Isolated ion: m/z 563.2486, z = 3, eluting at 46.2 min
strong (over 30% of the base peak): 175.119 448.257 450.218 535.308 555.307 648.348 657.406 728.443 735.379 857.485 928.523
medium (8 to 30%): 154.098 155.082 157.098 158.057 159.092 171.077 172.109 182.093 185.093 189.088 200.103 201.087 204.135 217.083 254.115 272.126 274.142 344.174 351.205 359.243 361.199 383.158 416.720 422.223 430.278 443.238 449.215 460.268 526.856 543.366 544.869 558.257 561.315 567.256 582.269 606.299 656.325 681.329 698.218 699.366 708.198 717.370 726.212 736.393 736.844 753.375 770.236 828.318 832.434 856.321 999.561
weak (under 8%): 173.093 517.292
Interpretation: unassigned
Measured neutral mass: 1686.724 Da

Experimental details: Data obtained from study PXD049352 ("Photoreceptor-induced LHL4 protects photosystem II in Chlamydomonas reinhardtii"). The specimen is from Chlamydomonas reinhardtii. Proteolytic enzyme: trypsin. Recorded on Orbitrap Exploris 480.